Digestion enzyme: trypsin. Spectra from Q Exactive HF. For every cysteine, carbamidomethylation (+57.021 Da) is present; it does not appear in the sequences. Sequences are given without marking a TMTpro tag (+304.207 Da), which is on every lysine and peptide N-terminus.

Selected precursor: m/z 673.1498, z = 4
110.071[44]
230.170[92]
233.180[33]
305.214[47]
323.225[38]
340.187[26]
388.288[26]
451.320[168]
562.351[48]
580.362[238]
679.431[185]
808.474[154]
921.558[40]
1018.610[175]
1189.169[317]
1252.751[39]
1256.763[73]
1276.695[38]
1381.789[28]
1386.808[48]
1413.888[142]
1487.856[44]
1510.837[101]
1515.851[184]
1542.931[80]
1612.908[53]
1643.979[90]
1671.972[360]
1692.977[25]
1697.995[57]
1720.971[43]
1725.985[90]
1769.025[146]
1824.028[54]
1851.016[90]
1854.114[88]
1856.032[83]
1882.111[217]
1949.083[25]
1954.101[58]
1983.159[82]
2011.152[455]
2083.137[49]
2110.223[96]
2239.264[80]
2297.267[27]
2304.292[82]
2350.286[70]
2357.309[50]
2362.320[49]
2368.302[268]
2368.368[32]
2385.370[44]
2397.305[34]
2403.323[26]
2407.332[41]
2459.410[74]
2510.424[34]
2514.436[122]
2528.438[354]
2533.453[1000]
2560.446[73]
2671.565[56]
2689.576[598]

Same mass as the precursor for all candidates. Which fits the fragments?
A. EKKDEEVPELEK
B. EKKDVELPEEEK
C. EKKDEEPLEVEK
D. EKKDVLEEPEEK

Answer: C
Matched b and y ions stand at 10 for A, 7 for B, 16 for C and 7 for D.

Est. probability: 0.99
Explained peaks:
305.214	tag ion
340.187	int. EPL
451.320	y1
562.351	y2-18
580.362	y2
679.431	y3
808.474	y4
921.558	y5
1018.610	y6
1276.695	y8
1413.888	b4
1542.931	b5
1643.979	a6
1671.972	b6
1769.025	b7
1824.028	y10
1854.114	a8
1882.111	b8
1983.159	a9
2011.152	b9
2110.223	b10
2239.264	b11
2689.576	prec